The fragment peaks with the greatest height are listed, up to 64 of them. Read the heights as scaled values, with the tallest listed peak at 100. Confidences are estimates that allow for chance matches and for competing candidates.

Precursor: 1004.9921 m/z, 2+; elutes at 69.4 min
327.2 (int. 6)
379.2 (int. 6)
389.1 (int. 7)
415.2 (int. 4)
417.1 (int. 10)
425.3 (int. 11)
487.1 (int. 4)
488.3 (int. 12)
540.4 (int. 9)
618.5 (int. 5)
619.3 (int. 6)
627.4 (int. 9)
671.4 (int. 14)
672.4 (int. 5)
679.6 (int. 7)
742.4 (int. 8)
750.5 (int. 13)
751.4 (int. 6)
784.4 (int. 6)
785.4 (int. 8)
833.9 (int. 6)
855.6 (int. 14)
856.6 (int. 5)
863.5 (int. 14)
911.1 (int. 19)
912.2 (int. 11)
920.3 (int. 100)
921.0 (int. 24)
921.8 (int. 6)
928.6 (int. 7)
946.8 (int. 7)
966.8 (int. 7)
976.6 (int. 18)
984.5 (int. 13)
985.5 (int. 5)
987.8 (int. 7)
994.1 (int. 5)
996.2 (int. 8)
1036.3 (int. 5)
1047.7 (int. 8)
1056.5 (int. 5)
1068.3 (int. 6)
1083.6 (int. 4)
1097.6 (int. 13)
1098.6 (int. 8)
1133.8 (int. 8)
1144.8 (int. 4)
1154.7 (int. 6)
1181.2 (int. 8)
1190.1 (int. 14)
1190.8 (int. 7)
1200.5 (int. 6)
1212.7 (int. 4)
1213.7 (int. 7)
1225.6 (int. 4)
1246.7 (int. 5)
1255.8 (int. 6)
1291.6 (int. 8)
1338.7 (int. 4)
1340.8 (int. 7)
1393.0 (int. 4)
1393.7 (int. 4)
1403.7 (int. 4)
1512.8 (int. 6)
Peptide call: VAPGGDATQDLEALMDHLR (99%)
Formula: C84H137N25O30S; Calculated mass: 2007.9684 Da; Error: +0.6 ppm; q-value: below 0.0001; Precursor neutral mass: 2007.970 Da; Residues whose order the peaks leave open: V1-A2, P3-D6, A7-T8, M15-D16, H17-R19
Fragment matches: 425.3 y3, 671.4 y5, 784.4 y6, 855.6 y7, 984.5 y8, 1097.6 y9, 1212.7 y10, 1340.8 y11, 1512.8 y13, 920.3 y17²⁺, 1154.7 b12, 1225.6 b13, 1338.7 b14, 911.1 y17-H2O²⁺, 540.4 y4 or a7, 996.2 p-H2O²⁺, 672.4 y5 M+1, 856.6 y7 M+1, 985.5 y8 M+1, 1098.6 y9 M+1

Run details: Sample origin: Cutibacterium granulosum DSM 20700. Proteins were subjected to digestion with trypsin. Spectra from Orbitrap Fusion Lumos, fragmentation method CID. Fragments were measured at unit resolution, so match them within 0.5 m/z.